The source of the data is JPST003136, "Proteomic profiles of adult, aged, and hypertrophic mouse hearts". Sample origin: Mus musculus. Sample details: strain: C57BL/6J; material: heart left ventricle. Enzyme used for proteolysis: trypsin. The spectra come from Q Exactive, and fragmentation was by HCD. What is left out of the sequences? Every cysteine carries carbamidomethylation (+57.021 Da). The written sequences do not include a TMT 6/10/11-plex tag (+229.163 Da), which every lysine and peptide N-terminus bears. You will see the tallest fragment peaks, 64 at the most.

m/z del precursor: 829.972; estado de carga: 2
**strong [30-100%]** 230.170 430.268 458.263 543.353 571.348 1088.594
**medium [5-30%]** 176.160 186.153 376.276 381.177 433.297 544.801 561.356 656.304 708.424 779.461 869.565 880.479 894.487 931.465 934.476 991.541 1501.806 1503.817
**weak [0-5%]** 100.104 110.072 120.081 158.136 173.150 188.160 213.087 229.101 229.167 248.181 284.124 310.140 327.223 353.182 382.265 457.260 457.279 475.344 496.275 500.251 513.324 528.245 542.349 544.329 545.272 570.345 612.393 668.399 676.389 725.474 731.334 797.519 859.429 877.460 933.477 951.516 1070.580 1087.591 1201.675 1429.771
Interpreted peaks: y1 (376.28); y2 (433.30); y3 (561.36); y4 (708.42); y5 (779.46); y6 (894.49); y7 (991.54); y7(2+) (496.28); y8 (1088.59); y8(2+) (544.80); y9 (1201.68); b1 (327.22); b2 (458.26); b3 (571.35); b4 (668.40); b6 (880.48); b7 (951.52); y3-NH3 (544.33); y6-NH3 (877.46); y8-H2O (1070.58); a2 (430.27); a3 (543.35); int PD (213.09); int PDA (284.12); int PPD (310.14); int PPDA (381.18); int PPDAF (528.25); int PPDAFQ (656.30); Imm-F (120.08); intact tag (230.17)
Candidates:
1) PMLPPDAFQGK	near certain
Modified residues: only the fixed ones
Elemental formula: C71[13C]8H125N15[15N]2O19S
Share of listed intensity explained: 84%
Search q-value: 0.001
From protein: 2,4-dienoyl-CoA reductase [(3E)-enoyl-CoA-producing], mitochondrial (Decr1, Q9CQ62)
Location: 50-60
Species: Mus musculus
Precursor neutral mass: 1657.929 Da